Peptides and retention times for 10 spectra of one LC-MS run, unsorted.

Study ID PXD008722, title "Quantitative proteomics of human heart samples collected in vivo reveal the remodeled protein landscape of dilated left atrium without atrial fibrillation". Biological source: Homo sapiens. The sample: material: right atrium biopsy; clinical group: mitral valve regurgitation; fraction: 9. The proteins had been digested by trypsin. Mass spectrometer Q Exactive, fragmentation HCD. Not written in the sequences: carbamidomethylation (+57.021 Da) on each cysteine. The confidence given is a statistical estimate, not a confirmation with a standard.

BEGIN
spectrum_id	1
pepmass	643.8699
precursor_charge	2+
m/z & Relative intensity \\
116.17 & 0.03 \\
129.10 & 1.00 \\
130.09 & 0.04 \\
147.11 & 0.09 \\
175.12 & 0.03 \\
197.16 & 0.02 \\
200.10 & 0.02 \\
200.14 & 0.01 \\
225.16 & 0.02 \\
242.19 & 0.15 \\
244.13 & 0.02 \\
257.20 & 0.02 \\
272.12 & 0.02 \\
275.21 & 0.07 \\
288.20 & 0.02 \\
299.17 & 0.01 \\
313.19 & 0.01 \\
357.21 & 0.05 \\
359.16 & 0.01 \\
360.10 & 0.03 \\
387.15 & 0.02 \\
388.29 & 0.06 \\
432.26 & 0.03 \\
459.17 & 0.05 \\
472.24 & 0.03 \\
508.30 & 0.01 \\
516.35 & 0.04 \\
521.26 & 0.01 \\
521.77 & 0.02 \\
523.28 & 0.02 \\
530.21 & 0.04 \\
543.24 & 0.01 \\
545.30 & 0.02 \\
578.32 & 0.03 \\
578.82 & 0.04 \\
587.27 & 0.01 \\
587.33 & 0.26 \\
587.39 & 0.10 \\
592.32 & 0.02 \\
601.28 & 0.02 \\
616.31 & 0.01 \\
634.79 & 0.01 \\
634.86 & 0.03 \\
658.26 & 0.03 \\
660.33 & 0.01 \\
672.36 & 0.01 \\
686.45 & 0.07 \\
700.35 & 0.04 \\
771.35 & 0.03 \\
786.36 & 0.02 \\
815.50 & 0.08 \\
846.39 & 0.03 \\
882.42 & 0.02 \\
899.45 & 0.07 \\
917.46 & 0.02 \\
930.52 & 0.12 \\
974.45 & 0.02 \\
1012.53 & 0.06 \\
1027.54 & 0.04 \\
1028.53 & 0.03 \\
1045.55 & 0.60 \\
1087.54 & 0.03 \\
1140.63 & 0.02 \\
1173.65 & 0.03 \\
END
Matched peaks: 129.10: y(1)-H2O, 1045.55: y(9), 587.33: y(10)++, 242.19: b(2), 930.52: y(8), 587.39: y(5), 147.11: y(1), 815.50: y(7), 899.45: b(8), 275.21: y(2), 686.45: y(6), 1012.53: b(9), 388.29: y(3), 357.21: b(3), 459.17: internal DDEV, 1027.54: y(9)-H2O, 130.09: y(1)-NH3, 700.35: b(6), 578.82: y(10)-NH3++, 516.35: y(4), 360.10: internal DDE, 1028.53: y(9)-NH3, 472.24: b(4), 1173.65: y(10), 578.32: y(10)-H2O++, 634.86: parent-H2O++, 225.16: b(2)-NH3, 523.28: y(9)++, 1140.63: b(10), 200.10: internal AQ, 601.28: b(5), 257.20: y(2)-H2O, 244.13: internal KD, 882.42: b(8)-NH3, 299.17: internal VAQ, 313.19: internal AQL, 359.16: internal KDD, 672.36: a(6)
Proposed sequence: LKDDEVAQLKK
P(correct): 0.99
Recorded at 12.2 min

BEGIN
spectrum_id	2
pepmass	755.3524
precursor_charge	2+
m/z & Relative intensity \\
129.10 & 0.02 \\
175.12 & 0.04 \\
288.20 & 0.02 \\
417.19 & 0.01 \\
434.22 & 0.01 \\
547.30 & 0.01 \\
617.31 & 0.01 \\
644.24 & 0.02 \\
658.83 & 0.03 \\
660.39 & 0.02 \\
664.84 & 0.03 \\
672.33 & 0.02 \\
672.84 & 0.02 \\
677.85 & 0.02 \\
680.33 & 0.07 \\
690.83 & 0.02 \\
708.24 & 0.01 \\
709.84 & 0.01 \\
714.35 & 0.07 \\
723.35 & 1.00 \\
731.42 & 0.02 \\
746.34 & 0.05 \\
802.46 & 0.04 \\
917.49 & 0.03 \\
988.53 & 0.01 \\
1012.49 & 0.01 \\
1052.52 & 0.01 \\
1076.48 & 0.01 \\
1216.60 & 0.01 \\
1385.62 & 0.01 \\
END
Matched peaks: 723.35: parent-CH4SO++, 746.34: parent-H2O++, 802.46: y(7), 175.12: y(1), 658.83: y(11)-CH4SO++, 917.49: y(8), 731.42: y(6), 690.83: y(11)++, 644.24: b(5)-CH4SO, 660.39: y(5), 1012.49: b(9)-CH4SO, 547.30: y(4), 417.19: y(3)-NH3, 1076.48: b(9), 708.24: b(5), 1216.60: y(10)-NH3, 434.22: y(3), 617.31: y(10)++
Proposed sequence: EM(ox)CRDAALLCVR
P(correct): 0.99
Recorded at 25.2 min

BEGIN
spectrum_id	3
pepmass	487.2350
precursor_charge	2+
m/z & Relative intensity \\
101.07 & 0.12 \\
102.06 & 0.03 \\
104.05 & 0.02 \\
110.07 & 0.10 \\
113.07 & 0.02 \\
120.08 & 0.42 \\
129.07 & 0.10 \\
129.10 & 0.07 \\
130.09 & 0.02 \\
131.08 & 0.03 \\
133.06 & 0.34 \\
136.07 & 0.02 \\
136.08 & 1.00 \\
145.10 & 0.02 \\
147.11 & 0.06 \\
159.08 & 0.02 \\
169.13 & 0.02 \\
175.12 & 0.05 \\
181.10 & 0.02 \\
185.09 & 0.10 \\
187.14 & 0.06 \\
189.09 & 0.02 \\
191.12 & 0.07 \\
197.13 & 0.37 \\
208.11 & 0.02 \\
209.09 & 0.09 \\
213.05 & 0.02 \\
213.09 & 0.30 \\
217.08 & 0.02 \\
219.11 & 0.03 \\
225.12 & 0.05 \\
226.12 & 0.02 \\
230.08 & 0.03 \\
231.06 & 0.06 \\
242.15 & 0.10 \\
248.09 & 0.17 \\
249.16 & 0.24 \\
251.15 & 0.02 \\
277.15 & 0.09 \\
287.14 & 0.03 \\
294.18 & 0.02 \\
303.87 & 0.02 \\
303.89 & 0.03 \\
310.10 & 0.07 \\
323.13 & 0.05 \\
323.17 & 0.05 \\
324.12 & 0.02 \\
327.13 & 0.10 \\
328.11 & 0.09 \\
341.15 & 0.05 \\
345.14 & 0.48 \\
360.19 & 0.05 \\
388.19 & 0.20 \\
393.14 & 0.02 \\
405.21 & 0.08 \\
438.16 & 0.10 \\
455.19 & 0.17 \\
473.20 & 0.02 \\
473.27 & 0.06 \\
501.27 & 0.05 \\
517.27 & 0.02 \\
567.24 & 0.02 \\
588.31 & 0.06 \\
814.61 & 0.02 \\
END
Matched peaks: 136.08: imm Y, 345.14: y(3), 197.13: a(2), 133.06: y(1), 213.09: internal PD, 249.16: internal IY-CO, 388.19: b(3), 455.19: y(4)-H2O, 248.09: y(2), 101.07: imm Q, 327.13: y(3)-H2O, 185.09: internal PD-CO, 242.15: internal IQ, 328.11: y(3)-NH3, 277.15: internal IY, 405.21: internal YIQ, 473.27: a(4), 231.06: y(2)-NH3, 341.15: internal QPD, 360.19: a(3), 225.12: b(2), 501.27: b(4), 230.08: y(2)-H2O, 473.20: y(4), 226.12: internal QP
Proposed sequence: (pyro)-QIYIQPDN
P(correct): 0.99
Recorded at 48.5 min

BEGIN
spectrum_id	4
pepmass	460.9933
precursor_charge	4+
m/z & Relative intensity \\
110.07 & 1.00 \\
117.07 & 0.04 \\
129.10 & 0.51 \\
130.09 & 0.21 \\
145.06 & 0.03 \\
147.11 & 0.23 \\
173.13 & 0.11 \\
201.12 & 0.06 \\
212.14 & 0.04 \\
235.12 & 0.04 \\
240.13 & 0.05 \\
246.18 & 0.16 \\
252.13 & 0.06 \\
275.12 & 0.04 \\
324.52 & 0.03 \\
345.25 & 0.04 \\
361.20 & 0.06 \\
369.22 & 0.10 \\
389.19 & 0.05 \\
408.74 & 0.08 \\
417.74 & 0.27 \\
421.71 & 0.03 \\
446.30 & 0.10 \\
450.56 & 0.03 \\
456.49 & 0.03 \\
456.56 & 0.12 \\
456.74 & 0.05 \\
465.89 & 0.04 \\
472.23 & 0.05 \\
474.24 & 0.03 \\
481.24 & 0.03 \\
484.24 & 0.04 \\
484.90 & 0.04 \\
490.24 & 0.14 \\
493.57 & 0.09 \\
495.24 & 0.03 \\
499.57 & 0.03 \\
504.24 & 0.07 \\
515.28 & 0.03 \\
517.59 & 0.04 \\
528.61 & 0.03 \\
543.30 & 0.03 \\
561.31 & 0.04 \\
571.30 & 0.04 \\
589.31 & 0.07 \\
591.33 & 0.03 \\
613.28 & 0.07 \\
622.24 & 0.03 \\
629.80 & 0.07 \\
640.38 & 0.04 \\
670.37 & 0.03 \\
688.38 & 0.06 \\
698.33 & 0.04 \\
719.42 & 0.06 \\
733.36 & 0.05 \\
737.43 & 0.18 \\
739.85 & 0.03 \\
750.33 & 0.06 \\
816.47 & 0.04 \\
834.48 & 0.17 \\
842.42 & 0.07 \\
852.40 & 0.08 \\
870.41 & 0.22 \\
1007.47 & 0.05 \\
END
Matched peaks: 110.07: imm H, 129.10: y(1)-H2O, 417.74: y(8)++, 147.11: y(1), 870.41: b(8), 130.09: y(1)-NH3, 737.43: y(7), 834.48: y(8), 246.18: y(2), 490.24: internal PPGHT, 173.13: y(3)++, 446.30: y(4), 369.22: y(7)++, 852.40: b(8)-H2O, 408.74: y(8)-H2O++, 629.80: b(12)++, 842.42: a(8), 504.24: b(9)++, 589.31: y(11)-H2O++, 201.12: internal SI, 252.13: internal PPG, 719.42: y(7)-H2O, 456.74: parent-NH3++++, 1007.47: b(9), 389.19: internal HPPG, 240.13: b(3)-H2O, 733.36: b(7), 640.38: y(6), 816.47: y(8)-H2O, 698.33: b(13)++, 117.07: a(2), 465.89: b(13)+++, 345.25: y(3), 275.12: internal HH, 235.12: internal HP, 591.33: internal PGHTVV, 499.57: b(14)+++, 515.28: b(5), 495.24: b(9)-H2O++, 528.61: y(14)+++, 456.49: parent-H2O++++, 324.52: y(9)+++, 739.85: b(14)-H2O++, 145.06: b(2)
Proposed sequence: GSIKEMSHHPPGHTVVK
P(correct): 0.99
Recorded at 10.2 min

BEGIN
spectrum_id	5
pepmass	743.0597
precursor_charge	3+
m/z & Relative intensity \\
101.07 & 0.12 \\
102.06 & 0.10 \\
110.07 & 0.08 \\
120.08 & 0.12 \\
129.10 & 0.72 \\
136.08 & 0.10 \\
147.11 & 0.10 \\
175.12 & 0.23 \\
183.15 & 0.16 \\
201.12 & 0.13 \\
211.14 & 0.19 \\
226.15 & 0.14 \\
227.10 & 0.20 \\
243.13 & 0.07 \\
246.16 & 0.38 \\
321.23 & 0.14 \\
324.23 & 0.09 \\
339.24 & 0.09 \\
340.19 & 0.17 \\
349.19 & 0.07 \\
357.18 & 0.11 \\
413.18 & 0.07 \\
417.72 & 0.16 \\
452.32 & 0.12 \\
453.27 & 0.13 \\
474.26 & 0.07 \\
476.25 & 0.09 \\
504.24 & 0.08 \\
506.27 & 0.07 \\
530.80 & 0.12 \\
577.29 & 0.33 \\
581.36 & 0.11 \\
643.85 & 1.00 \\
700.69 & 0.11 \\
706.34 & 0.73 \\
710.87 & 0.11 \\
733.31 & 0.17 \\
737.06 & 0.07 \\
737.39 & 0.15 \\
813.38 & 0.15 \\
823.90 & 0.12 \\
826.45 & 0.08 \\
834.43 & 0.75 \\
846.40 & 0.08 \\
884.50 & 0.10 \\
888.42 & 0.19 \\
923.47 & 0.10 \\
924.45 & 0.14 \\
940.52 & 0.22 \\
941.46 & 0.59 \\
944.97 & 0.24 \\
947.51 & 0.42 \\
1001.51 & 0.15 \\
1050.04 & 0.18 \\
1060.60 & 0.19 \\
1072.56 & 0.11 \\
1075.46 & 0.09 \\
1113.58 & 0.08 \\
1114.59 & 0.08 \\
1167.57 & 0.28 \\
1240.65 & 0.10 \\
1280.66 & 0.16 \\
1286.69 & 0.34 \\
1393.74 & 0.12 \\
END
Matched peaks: 643.85: y(11)++, 834.43: y(7), 706.34: y(6), 947.51: y(8), 246.16: y(2), 1286.69: y(11), 577.29: y(5), 1167.57: b(10), 944.97: y(16)++, 175.12: y(1), 227.10: internal PE, 888.42: y(15)++, 211.14: internal PL, 1060.60: y(9), 1050.04: y(18)++, 340.19: internal PEL, 417.72: y(7)++, 183.15: internal PL-CO, 1280.66: b(11), 1001.51: y(17)++, 737.39: parent-NH3+++, 226.15: b(2), 321.23: b(3)-H2O, 924.45: b(8)-NH3, 453.27: internal PLLE, 823.90: y(14)++, 452.32: b(4), 1393.74: b(12), 530.80: y(9)++, 581.36: b(5), 102.06: imm E, 923.47: b(8)-H2O, 339.24: b(3), 476.25: y(4), 324.23: internal PLL, 826.45: b(7), 737.06: parent-H2O+++, 243.13: internal LE, 474.26: y(8)++
Proposed sequence: KPLLEMNDPELLKETTEAR
P(correct): 0.99
Recorded at 43.6 min

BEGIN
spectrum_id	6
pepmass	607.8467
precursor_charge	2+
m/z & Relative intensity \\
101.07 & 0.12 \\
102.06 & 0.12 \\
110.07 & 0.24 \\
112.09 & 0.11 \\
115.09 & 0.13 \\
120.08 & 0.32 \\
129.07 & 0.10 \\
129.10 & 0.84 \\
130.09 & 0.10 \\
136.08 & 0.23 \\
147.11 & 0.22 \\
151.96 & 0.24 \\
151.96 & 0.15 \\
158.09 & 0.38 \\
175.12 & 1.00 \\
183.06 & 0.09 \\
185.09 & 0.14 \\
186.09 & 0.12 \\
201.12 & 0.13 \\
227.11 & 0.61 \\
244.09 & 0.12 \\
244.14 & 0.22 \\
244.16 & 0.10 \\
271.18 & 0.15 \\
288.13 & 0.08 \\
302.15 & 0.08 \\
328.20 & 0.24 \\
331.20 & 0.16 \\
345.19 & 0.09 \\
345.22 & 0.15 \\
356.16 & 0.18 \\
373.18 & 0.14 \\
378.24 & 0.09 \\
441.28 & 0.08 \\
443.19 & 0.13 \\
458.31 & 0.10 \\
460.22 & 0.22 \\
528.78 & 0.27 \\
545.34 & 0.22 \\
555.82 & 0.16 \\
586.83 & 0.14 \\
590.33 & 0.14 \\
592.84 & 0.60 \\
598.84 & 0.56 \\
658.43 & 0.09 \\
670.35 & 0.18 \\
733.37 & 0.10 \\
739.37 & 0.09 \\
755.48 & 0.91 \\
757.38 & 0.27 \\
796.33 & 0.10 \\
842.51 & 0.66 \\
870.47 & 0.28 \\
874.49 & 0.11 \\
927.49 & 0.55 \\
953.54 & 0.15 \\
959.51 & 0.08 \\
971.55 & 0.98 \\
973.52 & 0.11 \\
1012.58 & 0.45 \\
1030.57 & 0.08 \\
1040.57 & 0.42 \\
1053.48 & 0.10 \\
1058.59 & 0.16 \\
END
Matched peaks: 175.12: y(1), 971.55: y(9), 755.48: y(7), 842.51: y(8), 227.11: b(2)-NH3, 598.84: parent-H2O++, 927.49: b(9), 1012.58: a(10), 1040.57: b(10), 158.09: y(1)-NH3, 870.47: b(8), 757.38: b(7), 328.20: y(3)-NH3, 244.14: b(2), 460.22: b(4), 545.34: y(5), 356.16: b(3)-NH3, 670.35: b(6), 555.82: y(10)-NH3++, 345.22: y(3), 953.54: y(9)-H2O, 271.18: y(2)-NH3, 373.18: b(3), 185.09: internal SP, 201.12: internal LS, 443.19: b(4)-NH3, 102.06: imm E, 112.09: imm R-NH3, 458.31: y(4), 378.24: y(7)++, 658.43: y(6), 739.37: b(7)-H2O, 345.19: a(3), 441.28: y(4)-NH3
Proposed sequence: SRESPLSLGLR
P(correct): 0.99
Recorded at 29.1 min

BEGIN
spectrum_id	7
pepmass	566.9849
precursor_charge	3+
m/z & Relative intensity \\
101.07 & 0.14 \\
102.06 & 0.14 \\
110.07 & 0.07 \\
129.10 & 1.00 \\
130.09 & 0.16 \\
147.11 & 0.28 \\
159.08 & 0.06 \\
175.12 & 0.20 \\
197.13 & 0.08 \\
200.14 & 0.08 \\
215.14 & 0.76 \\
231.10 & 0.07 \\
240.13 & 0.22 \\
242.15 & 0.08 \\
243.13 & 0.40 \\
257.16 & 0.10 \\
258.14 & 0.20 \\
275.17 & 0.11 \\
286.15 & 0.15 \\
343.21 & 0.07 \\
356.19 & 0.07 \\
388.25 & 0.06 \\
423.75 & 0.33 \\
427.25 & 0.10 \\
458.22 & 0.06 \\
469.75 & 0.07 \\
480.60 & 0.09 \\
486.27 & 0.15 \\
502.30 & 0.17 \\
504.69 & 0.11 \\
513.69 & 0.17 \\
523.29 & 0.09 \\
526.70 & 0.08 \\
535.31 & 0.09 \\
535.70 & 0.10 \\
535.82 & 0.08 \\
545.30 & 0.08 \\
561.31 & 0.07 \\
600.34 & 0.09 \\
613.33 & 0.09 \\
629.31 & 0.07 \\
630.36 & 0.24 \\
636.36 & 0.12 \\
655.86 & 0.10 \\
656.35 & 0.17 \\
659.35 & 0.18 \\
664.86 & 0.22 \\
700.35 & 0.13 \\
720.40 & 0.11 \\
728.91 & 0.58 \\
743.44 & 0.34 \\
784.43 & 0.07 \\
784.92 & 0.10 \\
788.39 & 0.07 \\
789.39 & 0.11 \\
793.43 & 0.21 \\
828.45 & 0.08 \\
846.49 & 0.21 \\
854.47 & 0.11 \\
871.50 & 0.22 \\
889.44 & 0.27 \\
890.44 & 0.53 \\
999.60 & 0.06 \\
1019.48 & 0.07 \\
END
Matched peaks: 129.10: y(1)-H2O, 215.14: a(2), 728.91: y(12)++, 243.13: b(2), 743.44: y(6), 147.11: y(1), 630.36: y(5), 871.50: y(7), 664.86: y(11)++, 793.43: y(13)++, 258.14: y(2)-NH3, 656.35: b(11)++, 502.30: y(4), 130.09: y(1)-NH3, 486.27: y(12)+++, 102.06: imm E, 101.07: imm Q, 700.35: b(6), 720.40: y(12)-NH3++, 275.17: y(2), 854.47: y(7)-NH3, 784.92: y(13)-NH3++, 257.16: y(2)-H2O, 655.86: y(11)-H2O++, 600.34: y(10)++, 613.33: y(5)-NH3, 200.14: internal AK, 535.82: y(9)++, 828.45: b(7), 469.75: b(8)-H2O++, 356.19: internal IQN, 784.43: y(13)-H2O++, 629.31: b(5), 561.31: parent-NH3+++, 458.22: internal KEEA, 388.25: y(3), 999.60: y(8)
Proposed sequence: LEKEEAKQIQNLQK
P(correct): 0.99
Probably mixed in: LQTENGELAR, 2+, precursor 565.79. Ions: 175.12: y(1), 242.15: b(2), 545.30: y(5), 659.35: y(6), 788.39: y(7), 889.44: y(8)
Recorded at 16.3 min

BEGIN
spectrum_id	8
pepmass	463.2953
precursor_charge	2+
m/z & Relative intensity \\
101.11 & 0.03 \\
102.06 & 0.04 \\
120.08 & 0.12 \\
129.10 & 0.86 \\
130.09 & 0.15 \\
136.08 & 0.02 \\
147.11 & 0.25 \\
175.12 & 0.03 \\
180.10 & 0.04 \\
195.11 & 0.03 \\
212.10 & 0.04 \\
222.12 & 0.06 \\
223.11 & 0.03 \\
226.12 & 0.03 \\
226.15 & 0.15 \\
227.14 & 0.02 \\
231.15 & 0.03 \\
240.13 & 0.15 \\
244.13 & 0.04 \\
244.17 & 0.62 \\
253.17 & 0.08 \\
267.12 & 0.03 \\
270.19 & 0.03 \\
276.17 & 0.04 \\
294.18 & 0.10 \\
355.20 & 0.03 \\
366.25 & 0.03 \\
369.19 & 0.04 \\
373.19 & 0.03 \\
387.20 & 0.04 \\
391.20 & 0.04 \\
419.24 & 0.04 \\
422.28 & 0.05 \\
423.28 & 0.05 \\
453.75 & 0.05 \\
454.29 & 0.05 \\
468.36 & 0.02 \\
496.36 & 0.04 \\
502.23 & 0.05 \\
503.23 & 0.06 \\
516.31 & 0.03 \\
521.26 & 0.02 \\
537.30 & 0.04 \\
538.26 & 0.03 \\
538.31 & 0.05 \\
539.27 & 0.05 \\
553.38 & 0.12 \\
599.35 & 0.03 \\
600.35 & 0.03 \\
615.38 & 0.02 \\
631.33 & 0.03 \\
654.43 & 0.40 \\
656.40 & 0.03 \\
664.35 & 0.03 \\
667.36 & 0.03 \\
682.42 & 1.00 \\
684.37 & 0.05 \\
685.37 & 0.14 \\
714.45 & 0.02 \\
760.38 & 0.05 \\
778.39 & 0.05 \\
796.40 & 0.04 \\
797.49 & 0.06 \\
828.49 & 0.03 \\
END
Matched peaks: 682.42: b(6), 129.10: y(1)-H2O, 244.17: y(2), 654.43: a(6), 147.11: y(1), 130.09: y(1)-NH3, 226.15: y(2)-H2O, 553.38: b(5), 253.17: b(2)-NH3, 454.29: parent-H2O++, 496.36: b(4), 102.06: imm E, 270.19: b(2), 101.11: imm K, 366.25: b(3)-NH3, 355.20: y(3)-H2O, 656.40: y(6), 227.14: y(2)-NH3, 468.36: a(4)
Proposed sequence: IRILGEPK
P(correct): 0.99
Recorded at 21.4 min

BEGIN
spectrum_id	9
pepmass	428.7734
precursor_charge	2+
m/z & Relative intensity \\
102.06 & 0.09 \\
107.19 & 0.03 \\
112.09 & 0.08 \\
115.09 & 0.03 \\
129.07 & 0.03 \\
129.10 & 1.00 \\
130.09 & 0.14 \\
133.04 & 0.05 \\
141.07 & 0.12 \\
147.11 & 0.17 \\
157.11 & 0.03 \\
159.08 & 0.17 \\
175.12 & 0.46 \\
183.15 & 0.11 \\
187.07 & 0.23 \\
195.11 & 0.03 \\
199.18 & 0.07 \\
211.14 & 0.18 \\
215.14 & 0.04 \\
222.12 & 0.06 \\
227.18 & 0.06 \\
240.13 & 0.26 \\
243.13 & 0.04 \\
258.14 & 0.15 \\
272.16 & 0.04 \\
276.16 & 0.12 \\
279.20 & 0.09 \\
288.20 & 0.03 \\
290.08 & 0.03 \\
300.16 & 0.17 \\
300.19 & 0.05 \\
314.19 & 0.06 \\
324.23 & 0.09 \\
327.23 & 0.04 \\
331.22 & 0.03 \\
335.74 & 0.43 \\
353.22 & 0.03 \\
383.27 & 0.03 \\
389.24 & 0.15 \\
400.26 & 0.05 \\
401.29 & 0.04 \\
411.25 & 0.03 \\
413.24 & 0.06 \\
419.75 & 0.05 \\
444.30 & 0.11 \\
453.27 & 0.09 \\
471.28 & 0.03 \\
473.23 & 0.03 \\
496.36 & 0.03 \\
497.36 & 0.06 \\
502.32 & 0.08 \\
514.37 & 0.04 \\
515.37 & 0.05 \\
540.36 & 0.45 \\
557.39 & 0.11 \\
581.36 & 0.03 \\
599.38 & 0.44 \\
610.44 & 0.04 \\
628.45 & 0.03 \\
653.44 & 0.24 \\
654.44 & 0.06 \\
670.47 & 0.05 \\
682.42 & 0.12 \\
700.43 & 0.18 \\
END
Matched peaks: 175.12: y(1), 540.36: y(4)-NH3, 335.74: y(5)++, 653.44: y(5)-NH3, 187.07: b(2), 300.16: b(3), 159.08: a(2), 682.42: b(6), 557.39: y(4), 444.30: y(3), 102.06: imm E, 279.20: y(4)++, 112.09: imm R-NH3, 413.24: b(4), 314.19: y(2)-NH3, 670.47: y(5), 400.26: y(6)++, 272.16: a(3), 327.23: y(5)-NH3++, 496.36: internal ILLR, 331.22: y(2), 383.27: internal LLR, 157.11: y(1)-H2O
Proposed sequence: GEILLRR
P(correct): 0.99
Recorded at 13.8 min

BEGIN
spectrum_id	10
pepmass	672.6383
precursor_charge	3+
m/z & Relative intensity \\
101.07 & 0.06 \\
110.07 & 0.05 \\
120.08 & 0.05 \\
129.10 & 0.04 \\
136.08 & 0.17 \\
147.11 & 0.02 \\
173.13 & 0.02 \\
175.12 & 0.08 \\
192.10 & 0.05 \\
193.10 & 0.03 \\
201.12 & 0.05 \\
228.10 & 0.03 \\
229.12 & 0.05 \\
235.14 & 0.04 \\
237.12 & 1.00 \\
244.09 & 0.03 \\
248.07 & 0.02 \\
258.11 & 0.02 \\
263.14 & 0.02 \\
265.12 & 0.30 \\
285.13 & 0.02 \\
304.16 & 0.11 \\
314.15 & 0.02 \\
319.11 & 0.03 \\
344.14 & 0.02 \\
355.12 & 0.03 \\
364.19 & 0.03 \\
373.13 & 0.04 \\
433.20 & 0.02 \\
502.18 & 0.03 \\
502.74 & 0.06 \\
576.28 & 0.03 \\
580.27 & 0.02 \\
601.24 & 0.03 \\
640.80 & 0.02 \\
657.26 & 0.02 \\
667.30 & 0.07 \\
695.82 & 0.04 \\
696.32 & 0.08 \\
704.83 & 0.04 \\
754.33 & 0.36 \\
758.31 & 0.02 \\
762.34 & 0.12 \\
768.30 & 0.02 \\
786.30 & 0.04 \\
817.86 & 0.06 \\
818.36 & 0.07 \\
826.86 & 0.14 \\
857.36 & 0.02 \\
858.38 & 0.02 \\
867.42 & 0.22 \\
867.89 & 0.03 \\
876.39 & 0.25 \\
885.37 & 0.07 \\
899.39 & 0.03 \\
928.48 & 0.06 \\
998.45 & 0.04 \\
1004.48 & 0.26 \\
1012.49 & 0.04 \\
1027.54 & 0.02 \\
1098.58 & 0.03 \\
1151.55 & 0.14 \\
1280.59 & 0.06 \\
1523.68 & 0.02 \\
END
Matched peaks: 237.12: a(2), 754.33: y(6), 265.12: b(2), 1004.48: y(8), 876.39: y(14)++, 867.42: y(7), 136.08: imm Y, 826.86: y(13)++, 1151.55: y(9), 762.34: y(12)++, 304.16: y(2), 696.32: y(11)-NH3++, 175.12: y(1), 667.30: y(5), 818.36: y(13)-NH3++, 101.07: imm Q, 1280.59: y(10), 502.74: y(8)++, 817.86: y(13)-H2O++, 110.07: imm H, 201.12: internal IS, 120.08: imm F, 229.12: internal VE, 695.82: y(11)-H2O++, 235.14: internal YV-CO, 704.83: y(11)++, 373.13: internal EDQ, 244.09: internal DQ, 355.12: internal EDQ-H2O, 867.89: y(14)-NH3++, 364.19: b(3), 502.18: internal EDQE, 576.28: y(9)++, 173.13: internal IS-CO, 285.13: internal FH, 258.11: internal QE, 344.14: internal VED, 433.20: y(3), 1523.68: y(12), 580.27: y(4), 263.14: internal YV, 640.80: y(10)++
Proposed sequence: TYVEDQEFHISSFEER
P(correct): 0.99
Recorded at 42.9 min